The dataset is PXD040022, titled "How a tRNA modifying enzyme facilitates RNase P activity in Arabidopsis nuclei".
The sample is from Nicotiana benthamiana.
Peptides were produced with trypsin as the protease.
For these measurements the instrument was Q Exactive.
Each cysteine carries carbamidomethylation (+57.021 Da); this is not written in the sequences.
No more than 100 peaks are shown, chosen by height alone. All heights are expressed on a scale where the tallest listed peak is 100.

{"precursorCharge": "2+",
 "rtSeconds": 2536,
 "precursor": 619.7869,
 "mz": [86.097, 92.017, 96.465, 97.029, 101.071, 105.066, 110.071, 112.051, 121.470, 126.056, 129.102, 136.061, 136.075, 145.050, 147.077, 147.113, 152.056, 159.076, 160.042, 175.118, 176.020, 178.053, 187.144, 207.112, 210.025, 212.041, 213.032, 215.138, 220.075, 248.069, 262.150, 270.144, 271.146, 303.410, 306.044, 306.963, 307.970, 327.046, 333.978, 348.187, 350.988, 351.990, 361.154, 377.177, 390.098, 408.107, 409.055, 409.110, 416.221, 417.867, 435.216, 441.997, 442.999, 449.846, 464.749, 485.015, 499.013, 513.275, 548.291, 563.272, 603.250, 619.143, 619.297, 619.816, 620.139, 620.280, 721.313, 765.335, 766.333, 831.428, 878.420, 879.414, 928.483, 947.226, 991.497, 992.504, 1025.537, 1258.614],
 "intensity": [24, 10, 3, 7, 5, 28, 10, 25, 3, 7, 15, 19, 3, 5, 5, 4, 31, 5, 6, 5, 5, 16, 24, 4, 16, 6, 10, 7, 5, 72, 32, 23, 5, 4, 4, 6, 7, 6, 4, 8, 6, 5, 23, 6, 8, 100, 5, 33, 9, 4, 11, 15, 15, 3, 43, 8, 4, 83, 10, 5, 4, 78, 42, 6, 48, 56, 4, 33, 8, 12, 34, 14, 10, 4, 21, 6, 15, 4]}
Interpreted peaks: y1 +K (147.113), y4 +GSG (348.187), y5 +S (435.216), y6 +Q (563.272), y8 +SD (765.335), y9 +I (878.420), y10 +I (991.497), b2 +SC (248.069), b3 +I (361.154), y1-H2O (129.102), a2 (220.075), immonium L/I (86.097), immonium Q (101.071), y8 13C (766.333), y10 13C (992.504)
Proposed peptides:
  SCIISDQSGSGK, high
PTMs: only the fixed ones; Formula: C48H83N15O21S; Theoretical neutral mass: 1237.5609 Da; Bonds covered: 7 of 11; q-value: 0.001